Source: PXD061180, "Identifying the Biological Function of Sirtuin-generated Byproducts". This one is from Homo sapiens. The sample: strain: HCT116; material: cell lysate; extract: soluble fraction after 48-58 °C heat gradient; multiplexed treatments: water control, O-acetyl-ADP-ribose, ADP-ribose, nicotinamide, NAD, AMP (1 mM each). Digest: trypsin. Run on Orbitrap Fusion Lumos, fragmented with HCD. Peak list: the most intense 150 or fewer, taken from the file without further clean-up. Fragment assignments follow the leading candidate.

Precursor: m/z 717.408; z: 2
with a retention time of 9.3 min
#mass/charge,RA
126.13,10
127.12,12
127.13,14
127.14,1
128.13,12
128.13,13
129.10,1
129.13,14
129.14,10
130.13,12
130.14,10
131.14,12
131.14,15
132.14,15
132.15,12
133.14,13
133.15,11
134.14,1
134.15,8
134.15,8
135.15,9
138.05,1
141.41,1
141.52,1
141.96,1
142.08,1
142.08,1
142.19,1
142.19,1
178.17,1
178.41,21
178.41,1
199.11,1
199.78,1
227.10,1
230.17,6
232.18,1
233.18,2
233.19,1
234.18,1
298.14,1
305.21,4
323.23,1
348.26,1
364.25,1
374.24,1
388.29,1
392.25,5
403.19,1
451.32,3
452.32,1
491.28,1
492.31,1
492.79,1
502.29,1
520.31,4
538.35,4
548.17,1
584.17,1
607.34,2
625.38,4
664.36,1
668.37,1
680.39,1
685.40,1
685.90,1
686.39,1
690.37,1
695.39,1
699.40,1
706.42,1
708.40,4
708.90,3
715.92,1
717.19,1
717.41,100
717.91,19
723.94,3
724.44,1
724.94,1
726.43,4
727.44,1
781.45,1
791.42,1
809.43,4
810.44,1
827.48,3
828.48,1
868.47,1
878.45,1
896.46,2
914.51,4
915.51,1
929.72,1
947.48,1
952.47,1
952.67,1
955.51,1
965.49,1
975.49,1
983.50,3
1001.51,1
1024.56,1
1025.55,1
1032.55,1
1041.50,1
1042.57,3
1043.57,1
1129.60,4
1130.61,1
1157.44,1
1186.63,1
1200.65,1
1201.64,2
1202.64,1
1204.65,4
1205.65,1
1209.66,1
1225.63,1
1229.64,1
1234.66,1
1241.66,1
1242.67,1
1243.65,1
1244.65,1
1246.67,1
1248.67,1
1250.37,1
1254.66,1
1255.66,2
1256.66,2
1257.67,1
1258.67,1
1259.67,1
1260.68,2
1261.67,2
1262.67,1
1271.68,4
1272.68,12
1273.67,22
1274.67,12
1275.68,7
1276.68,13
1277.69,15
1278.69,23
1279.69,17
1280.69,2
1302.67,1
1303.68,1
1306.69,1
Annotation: 451.32 (y1), 538.35 (y2), 625.38 (y3), 726.43 (y4), 827.48 (y5), 914.51 (y6), 1042.57 (y7), 392.25 (b1), 520.31 (b2), 607.34 (b3), 809.43 (b5), 896.46 (b6), 983.50 (b7), 1024.56 (y7-H2O), 1025.55 (y7-NH3), 502.29 (b2-H2O), 690.37 (b4-H2O), 791.42 (b5-H2O), 878.45 (b6-H2O), 965.49 (b7-H2O), 364.25 (a1), 492.31 (a2), 868.47 (a6), 955.51 (a7), 717.41 (parent(2+)), 305.21 (tag ion), 126.13 (tag reporter), 127.12 (tag reporter), 127.13 (tag reporter), 127.14 (tag reporter), 128.13 (tag reporter), 128.13 (tag reporter), 129.13 (tag reporter), 129.14 (tag reporter), 130.13 (tag reporter), 130.14 (tag reporter), 131.14 (tag reporter), 131.14 (tag reporter), 132.14 (tag reporter), 132.15 (tag reporter), 133.14 (tag reporter), 133.15 (tag reporter), 134.14 (tag reporter), 134.15 (tag reporter), 134.15 (tag reporter), 135.15 (tag reporter), 452.32 (y1+i), 717.91 (parent(2+)+i), 727.44 (y4+i), 810.44 (b5+i), 828.48 (y5+i), 915.51 (y6+i), 1043.57 (y7+i)
Match: [TMTpro]-SQSTTSSK[TMTpro] [99%]
Modified residues: a TMTpro tag on the N-terminus and a TMTpro tag on K8; Formula: C47[13C]14H106N12[15N]4O22; Explained intensity: 63%; Bonds covered: 7 of 7; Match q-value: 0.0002; Protein: Probable E3 ubiquitin-protein ligase HERC1 (HERC1, Q15751); Position in protein: 2451-2458; Taxon: Homo sapiens; Measured neutral mass: 1432.801 Da; Order not fixed by the main ion series: none